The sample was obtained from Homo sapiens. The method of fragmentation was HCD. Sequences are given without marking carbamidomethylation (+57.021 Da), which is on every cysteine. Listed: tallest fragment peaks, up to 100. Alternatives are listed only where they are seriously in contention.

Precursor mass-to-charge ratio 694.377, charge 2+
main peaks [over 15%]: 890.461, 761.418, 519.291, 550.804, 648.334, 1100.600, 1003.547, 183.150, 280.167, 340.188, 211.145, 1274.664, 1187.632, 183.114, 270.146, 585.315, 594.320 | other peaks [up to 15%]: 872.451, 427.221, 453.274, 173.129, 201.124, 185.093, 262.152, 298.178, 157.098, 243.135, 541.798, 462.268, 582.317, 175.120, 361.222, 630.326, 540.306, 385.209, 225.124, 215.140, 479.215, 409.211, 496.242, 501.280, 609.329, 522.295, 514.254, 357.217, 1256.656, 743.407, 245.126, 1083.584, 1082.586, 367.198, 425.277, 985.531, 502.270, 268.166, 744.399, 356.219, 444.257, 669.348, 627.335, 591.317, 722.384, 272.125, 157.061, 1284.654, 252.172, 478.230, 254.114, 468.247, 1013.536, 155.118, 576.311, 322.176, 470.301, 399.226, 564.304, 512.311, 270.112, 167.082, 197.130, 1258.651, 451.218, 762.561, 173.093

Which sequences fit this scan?
ISSPLELEGTVSR, very high, 99%

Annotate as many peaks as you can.
157.098 int SP-CO, 167.082 int SP-H2O, 173.129 a2+, 175.120 y1+, 183.114 b2-H2O+, 183.150 int PL-CO, 185.093 int SP, 201.124 b2+, 211.145 int PL, 215.140 int LE-CO, 225.124 int LE-H2O, 243.135 int LE, 245.126 y2-NH3+, 254.114 int SSP-H2O, 262.152 y2+, 270.146 b3-H2O+, 272.125 int SSP, 280.167 int SPL-H2O, 298.178 int SPL, 322.176 int PLE-H2O, 340.188 int PLE, 356.219 int LEL, 357.217 a4+, 361.222 y3+, 367.198 b4-H2O+, 385.209 b4+, 427.221 int SPLE, 444.257 y4-H2O+, 453.274 int PLEL, 462.268 y4+, 501.280 y5-H2O+, 519.291 y5+, 541.798 y10-H2O++, 550.804 y10++, 582.317 int PLELE, 585.315 y11-H2O++, 594.320 y11++, 609.329 b6-H2O+, 627.335 b6+, 630.326 y6-H2O+, 648.334 y6+, 743.407 y7-H2O+, 744.399 y7-NH3+, 761.418 y7+, 872.451 y8-H2O+, 890.461 y8+, 985.531 y9-H2O+, 1003.547 y9+, 1082.586 y10-H2O+, 1083.584 y10-H2O+ isotope, 1100.600 y10+, 1187.632 y11+, 1256.656 y12-H2O+, 1274.664 y12+

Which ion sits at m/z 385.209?
Peak at m/z 385.209, assigned b4+: the first 4 residues (ISSP), charge 1+.

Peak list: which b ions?
b2, b4 and b6.

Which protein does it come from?
BLOC-1-related complex subunit 6 (BORCS6, Q96GS4), residues 197 to 209.